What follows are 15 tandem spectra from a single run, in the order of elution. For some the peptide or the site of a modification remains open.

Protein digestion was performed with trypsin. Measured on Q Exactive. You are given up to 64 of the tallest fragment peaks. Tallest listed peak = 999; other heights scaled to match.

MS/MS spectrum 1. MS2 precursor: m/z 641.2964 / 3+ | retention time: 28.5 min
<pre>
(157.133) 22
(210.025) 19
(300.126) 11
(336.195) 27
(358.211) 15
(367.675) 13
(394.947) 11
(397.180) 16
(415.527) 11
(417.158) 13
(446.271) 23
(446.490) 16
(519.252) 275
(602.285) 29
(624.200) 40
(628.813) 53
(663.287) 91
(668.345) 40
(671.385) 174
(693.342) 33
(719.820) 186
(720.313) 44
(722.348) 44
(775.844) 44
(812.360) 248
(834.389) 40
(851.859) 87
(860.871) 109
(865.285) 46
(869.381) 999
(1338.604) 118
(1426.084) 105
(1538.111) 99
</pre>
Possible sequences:
1) AINGQIEC[+57.0215]DGGNPQTVAR with a sodium ion in place of a proton (+21.982 Da); the site is not settled (0.40)
2) something unlisted (0.60)
Labelled peaks:
- 157.133: a_2
- 336.195: y_6^2
- 397.180: internal GNPQ
- 446.271: y_4
- 671.385: y_6
- 719.820: y_13^2
- 812.360: y_15^2
- 860.871: y_16-17^2
- 869.381: y_16^2

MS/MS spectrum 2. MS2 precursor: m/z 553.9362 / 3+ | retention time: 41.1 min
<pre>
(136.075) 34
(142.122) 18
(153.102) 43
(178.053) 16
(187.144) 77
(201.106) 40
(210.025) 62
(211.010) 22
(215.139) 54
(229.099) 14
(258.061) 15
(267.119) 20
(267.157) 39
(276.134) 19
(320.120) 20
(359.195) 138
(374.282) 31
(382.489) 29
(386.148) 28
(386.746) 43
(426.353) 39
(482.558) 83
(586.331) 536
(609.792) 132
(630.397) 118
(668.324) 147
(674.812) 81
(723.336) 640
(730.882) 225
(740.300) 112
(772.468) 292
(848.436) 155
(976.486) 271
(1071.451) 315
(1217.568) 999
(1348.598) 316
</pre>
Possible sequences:
1) LTPMGEYTVSVTPDK + a sodium ion in place of a proton (+21.982 Da) (site open) (0.30)
2) something unlisted (0.70)
Labelled peaks:
- 136.075: imm(Y)
- 187.144: a_2
- 201.106: internal PM-28
- 215.139: b_2
- 229.099: internal PM
- 482.558: y_13^3
- 668.324: y_6
- 674.812: y_12^2
- 723.336: y_13^2
- 1217.568: y_11
- 1348.598: y_12

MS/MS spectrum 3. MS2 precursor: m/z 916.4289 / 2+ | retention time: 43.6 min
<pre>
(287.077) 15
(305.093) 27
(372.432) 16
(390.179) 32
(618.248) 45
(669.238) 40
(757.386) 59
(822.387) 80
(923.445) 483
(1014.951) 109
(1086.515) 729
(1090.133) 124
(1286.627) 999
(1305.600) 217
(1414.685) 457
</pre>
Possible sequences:
1) C[+57.0215]SGIQSLYTAASTTTDR (0.90)
Matched intensity: 79% | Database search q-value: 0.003
Labelled peaks:
- 305.093: b_3
- 923.445: y_9
- 1086.515: y_10
- 1286.627: y_12
- 1414.685: y_13

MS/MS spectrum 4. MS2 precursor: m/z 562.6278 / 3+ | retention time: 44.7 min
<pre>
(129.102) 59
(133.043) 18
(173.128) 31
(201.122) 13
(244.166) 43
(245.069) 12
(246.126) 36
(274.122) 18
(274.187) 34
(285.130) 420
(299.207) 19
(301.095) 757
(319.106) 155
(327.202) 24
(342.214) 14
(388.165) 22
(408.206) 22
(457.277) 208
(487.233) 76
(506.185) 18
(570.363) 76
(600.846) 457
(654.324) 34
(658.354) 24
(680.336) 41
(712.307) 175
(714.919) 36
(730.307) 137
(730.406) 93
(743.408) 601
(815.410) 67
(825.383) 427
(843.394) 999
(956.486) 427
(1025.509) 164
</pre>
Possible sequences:
1) LYGHDGSLIC[+57.0215]IGGVKP (0.90)
Matched intensity: 47% | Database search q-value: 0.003
Labelled peaks:
- 133.043: imm(C(cam))
- 173.128: internal SL-28
- 201.122: internal SL
- 244.166: y_2
- 246.126: internal IC[+57.0215]-28
- 274.122: internal IC[+57.0215]
- 327.202: internal IGGV
- 342.214: internal GGVK
- 388.165: internal C[+57.0215]IGG
- 457.277: y_5
- 570.363: y_6
- 712.307: b_7-18
- 730.307: b_7
- 815.410: a_8
- 825.383: b_8-18
- 843.394: b_8
- 956.486: b_9

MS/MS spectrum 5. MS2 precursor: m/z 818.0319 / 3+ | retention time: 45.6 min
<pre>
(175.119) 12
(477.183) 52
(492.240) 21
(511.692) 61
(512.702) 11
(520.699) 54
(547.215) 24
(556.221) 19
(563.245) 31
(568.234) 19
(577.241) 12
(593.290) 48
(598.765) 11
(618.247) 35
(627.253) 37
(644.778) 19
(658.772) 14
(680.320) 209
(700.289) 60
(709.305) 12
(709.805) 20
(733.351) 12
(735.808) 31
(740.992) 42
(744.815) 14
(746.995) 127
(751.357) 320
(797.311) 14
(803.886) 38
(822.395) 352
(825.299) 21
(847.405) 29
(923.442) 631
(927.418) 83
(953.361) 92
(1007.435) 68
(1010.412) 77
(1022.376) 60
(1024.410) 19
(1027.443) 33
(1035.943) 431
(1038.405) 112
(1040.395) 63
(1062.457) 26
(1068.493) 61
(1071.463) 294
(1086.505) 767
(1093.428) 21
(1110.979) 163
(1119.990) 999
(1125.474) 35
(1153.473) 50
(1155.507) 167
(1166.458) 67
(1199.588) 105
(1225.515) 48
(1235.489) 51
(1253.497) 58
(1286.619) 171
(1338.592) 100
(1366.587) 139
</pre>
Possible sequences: unknown

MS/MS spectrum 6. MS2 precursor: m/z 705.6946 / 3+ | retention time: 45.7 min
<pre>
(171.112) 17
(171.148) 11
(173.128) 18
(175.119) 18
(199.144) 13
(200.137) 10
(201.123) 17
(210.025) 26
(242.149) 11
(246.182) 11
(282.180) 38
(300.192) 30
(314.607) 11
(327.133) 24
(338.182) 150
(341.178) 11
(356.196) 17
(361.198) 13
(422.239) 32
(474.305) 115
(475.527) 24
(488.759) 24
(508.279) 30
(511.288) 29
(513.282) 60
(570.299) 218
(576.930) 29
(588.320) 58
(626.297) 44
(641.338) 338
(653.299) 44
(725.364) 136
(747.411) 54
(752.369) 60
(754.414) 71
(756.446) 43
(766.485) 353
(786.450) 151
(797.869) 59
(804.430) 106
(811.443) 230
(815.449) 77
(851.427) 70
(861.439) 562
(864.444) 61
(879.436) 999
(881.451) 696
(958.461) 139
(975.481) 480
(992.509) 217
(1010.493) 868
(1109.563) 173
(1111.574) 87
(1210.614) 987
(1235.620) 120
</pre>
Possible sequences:
1) GLLHSDQQLFNGGSADSIVR at M+1 (0.99)
Matched intensity: 40%
Labelled peaks:
- 171.112: b_2
- 175.119: y_1
- 282.180: internal SIV-18
- 300.192: internal SIV
- 338.182: internal LHS
- 474.305: y_4
- 508.279: b_5
- 570.299: b_10^2
- 747.411: y_7
- 804.430: y_8
- 861.439: y_9
- 879.436: b_8
- 958.461: y_10-17
- 975.481: y_10
- 992.509: b_9
- 1235.620: y_12

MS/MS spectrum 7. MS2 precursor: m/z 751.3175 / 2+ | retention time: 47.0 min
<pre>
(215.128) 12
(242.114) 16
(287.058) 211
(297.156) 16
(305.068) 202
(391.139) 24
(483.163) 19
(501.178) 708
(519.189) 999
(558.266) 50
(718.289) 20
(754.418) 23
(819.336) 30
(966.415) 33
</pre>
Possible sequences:
1) SGPMYFTC[+57.0215]PTFGH (0.90)
Matched intensity: 6% | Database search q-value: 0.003
Labelled peaks:
- 242.114: b_3
- 558.266: y_5
- 718.289: y_6
- 819.336: y_7
- 966.415: y_8

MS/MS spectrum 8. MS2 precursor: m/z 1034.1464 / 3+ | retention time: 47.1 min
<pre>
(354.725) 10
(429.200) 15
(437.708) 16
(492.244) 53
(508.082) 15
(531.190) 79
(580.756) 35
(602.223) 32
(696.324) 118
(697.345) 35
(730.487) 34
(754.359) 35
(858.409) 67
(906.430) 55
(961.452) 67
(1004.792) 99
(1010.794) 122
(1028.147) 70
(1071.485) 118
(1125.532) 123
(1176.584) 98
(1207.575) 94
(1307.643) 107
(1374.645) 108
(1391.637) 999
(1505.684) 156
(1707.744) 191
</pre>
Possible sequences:
1) APGTC[+57.0215]DFTGVATITTTNPSHGTC[+57.0215]LFSSNGK at M+1 (0.90)
Matched intensity: 71% | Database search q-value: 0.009
Labelled peaks:
- 492.244: y_5
- 531.190: internal PGTC[+57.0215]D
- 602.223: b_6
- 696.324: y_13^2
- 961.452: y_18^2
- 1028.147: p-17^3
- 1125.532: y_22^2
- 1207.575: y_11
- 1374.645: b_14-18
- 1391.637: y_13
- 1505.684: y_14
- 1707.744: y_16

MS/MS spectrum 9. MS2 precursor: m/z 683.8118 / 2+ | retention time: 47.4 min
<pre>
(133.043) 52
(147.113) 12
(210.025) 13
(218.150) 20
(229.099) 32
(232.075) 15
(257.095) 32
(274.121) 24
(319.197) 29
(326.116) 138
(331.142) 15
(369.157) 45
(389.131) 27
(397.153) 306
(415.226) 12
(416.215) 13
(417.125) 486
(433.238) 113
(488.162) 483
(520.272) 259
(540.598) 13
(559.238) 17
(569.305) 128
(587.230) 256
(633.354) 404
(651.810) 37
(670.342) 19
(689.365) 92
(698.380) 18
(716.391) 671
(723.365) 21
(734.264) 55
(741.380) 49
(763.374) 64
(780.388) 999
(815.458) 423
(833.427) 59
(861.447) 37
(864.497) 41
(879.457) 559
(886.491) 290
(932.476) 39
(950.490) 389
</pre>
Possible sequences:
1) C[+39.9949]LC[+57.0215]AVM[+15.9949]LSNTAK (0.75)
2) something unlisted (0.25)
Labelled peaks:
- 133.043: imm(C(cam))
- 147.113: y_1
- 218.150: y_2
- 229.099: a_2
- 232.075: internal C[+57.0215]A
- 257.095: b_2
- 274.121: internal LC[+57.0215]
- 319.197: y_3
- 331.142: internal C[+57.0215]AV
- 389.131: a_3
- 415.226: y_4-18
- 416.215: y_4-17
- 417.125: b_3
- 433.238: y_4
- 488.162: b_4
- 520.272: y_5
- 559.238: a_5
- 587.230: b_5
- 633.354: y_6
- 651.810: p-64^2
- 716.391: y_7-64
- 734.264: b_6
- 780.388: y_7
- 815.458: y_8-64
- 861.447: y_8-18
- 879.457: y_8
- 886.491: y_9-64
- 932.476: y_9-18
- 950.490: y_9

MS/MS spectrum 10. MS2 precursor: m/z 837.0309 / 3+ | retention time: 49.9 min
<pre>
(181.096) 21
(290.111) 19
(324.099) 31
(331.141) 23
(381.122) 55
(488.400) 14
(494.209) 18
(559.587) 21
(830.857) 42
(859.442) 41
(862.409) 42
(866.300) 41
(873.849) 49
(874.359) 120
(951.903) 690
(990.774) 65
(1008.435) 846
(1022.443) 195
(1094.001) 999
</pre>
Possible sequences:
1) YC[+57.0215]GILGVSTGDNLDC[+57.0215]GNQRPFGS with a sodium ion in place of a proton (+21.982 Da) (unlocalised) (0.40)
2) something unlisted (0.60)
Labelled peaks:
- 324.099: b_2
- 331.141: internal C[+57.0215]GI
- 381.122: b_3
- 494.209: b_4
- 862.409: y_8
- 873.849: y_16^2
- 951.903: y_18^2
- 1008.435: y_19^2
- 1022.443: y_9

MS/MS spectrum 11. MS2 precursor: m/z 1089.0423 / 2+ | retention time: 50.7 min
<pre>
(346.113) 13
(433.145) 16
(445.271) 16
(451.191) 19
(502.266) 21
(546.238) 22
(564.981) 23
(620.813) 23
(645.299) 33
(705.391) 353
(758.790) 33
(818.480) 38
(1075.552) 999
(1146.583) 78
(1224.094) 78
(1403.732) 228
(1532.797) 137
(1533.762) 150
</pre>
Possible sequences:
1) LSC[+57.0215]GQVESGLAPC[+57.0215]LPYLQGK (0.90)
Matched intensity: 84% | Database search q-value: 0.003
Labelled peaks:
- 445.271: y_4
- 502.266: internal PYLQ
- 546.238: b_5
- 645.299: b_6
- 705.391: y_6
- 818.480: y_7
- 1075.552: y_9
- 1146.583: y_10
- 1403.732: y_13
- 1532.797: y_14

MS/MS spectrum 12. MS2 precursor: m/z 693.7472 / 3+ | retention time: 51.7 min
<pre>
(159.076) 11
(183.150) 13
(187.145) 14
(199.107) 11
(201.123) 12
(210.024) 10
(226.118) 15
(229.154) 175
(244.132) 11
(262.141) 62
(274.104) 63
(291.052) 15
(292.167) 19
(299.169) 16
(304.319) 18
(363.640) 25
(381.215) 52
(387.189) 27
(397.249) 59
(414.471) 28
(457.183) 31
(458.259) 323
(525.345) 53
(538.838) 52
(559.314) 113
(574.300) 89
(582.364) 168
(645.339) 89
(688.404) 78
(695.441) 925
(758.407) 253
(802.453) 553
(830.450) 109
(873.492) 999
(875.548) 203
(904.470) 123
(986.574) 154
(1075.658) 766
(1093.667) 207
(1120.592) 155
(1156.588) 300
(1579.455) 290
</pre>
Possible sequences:
1) KPVASVLPTVTIANYKPAPL (0.90)
Matched intensity: 66% | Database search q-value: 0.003
Labelled peaks:
- 159.076: internal AS
- 199.107: internal PT
- 201.123: internal TV
- 229.154: y_2
- 292.167: internal YK
- 397.249: y_4
- 525.345: y_5
- 582.364: b_6
- 688.404: y_6
- 695.441: b_7
- 802.453: y_7
- 873.492: y_8
- 875.548: b_9-18
- 986.574: y_9
- 1075.658: b_11-18
- 1093.667: b_11

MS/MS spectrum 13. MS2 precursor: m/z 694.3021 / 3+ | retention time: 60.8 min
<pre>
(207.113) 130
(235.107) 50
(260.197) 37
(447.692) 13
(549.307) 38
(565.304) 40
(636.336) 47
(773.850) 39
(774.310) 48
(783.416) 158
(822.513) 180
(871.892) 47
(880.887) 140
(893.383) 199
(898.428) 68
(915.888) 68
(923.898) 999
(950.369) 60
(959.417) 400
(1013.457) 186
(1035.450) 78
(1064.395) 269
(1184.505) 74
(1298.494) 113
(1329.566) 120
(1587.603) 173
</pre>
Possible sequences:
1) YASSQSQFFDDFASSMIK with a sodium ion in place of a proton (+21.982 Da) (unlocalised) (0.90)
Labelled peaks:
- 207.113: a_2
- 235.107: b_2
- 260.197: y_2
- 565.304: y_5
- 636.336: y_6
- 783.416: y_7
- 898.428: y_8
- 923.898: y_16^2
- 959.417: y_17^2
- 1035.450: y_9
- 1298.494: b_11
- 1329.566: y_11

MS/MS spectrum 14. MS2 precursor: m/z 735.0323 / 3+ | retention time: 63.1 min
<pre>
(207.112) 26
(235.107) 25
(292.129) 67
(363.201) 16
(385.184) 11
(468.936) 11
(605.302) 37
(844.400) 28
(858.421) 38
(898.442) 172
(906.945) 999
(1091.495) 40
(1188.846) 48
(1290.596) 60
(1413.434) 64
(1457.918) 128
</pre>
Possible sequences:
1) SFGVPPNTLAEYALNQFANK and a sodium ion in place of a proton (+21.982 Da), position not fixed by the fragments (0.40)
2) something unlisted (0.60)
Labelled peaks:
- 207.112: a_2
- 235.107: b_2
- 292.129: b_3
- 858.421: y_15^2
- 906.945: y_16^2
- 1290.596: y_11

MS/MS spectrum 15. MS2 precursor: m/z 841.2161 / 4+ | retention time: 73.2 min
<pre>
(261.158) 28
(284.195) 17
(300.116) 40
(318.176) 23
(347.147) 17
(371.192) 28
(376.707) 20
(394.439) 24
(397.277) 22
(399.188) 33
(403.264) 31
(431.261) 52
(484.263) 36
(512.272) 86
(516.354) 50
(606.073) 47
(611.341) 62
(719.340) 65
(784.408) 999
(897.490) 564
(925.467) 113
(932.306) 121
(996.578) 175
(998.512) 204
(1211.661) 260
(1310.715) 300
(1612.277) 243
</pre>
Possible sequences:
1) IFLGLPAAPGAAGSGFIPSDVLVSQVLPAIN[+0.9840]GSPK (0.50)
2) something unlisted (0.50)
Labelled peaks:
- 261.158: b_2
- 284.195: internal LGL
- 300.116: internal PSD
- 318.176: internal FLG
- 371.192: y_4-17
- 403.264: a_4
- 431.261: b_4
- 784.408: y_8
- 897.490: y_9
- 996.578: y_10
- 1211.661: y_12
- 1310.715: y_13